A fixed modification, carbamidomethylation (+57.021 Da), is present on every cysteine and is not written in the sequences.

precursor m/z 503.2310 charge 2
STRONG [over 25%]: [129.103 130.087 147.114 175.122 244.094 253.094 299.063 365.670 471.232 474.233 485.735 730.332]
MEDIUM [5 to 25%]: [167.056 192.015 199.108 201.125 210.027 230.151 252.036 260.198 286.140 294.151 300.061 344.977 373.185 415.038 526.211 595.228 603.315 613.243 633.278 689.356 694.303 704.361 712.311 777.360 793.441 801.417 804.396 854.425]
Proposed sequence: HDCLSVM[Oxidation]K
Probability: 0.99
Mods: oxidation on M7
Monoisotopic mass: 1004.4419 Da
Annotation: y1-H2O (129.103); y1 (147.114); precursor-CH4SO(2+) (471.232); y1-NH3 (130.087); b2 (253.094); y7-CH4SO (804.396); b5-H2O (595.228); y2-CH4SO (230.151); b6 (712.311); y2 (294.151); b6-H2O (694.303); b5 (613.243); b4 (526.211)

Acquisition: Material from Arabidopsis thaliana was analysed. Protease used: trypsin. MS instrument: Q Exactive.